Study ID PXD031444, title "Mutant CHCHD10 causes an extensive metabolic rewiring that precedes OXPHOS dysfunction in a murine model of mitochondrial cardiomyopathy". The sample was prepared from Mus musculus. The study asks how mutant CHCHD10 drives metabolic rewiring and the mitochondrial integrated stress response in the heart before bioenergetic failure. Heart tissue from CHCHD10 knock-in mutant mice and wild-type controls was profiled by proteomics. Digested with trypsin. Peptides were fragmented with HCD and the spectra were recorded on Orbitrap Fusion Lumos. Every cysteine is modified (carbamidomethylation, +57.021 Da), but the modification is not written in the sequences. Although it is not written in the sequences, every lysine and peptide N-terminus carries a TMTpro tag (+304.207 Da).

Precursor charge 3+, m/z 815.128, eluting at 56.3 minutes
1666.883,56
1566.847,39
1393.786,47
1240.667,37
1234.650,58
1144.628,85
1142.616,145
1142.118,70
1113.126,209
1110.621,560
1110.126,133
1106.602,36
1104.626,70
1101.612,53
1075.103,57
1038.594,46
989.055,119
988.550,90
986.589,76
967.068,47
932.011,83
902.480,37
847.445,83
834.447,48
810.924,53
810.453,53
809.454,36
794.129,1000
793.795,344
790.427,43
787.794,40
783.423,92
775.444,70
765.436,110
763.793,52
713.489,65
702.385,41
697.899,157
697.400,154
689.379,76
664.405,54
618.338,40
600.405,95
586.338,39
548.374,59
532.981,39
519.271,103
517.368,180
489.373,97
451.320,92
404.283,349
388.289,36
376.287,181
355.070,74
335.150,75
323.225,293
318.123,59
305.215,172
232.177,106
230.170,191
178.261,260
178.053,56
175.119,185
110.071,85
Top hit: VIM[Oxidation]ITGDNKGTAVAICR (confidence 99%)
Modifications: oxidation on M3 | Share of listed intensity explained: 37% | Order taken from the database: G6-D7, N8-K9, A14-I15
Fragment assignments: 404.283 = b1+, 793.795 = prec-CH4SO+++, 175.119 = y1+, 376.287 = a1+, 517.368 = b2+, 305.215 = whole tag, 697.899 = y10++ isotope, 697.400 = y10++, 519.271 = y4+, 489.373 = a2+, 600.405 = b3-CH4SO+, 783.423 = y12++, 847.445 = y8+, 689.379 = y6+, 986.589 = b7-CH4SO+, 335.150 = y2+, 713.489 = b4-CH4SO+, 318.123 = y2-NH3+, 1666.883 = y13+, 664.405 = b3+, 1393.786 = y10+, 790.427 = y7+, 618.338 = y5+, 809.454 = prec-NH3+++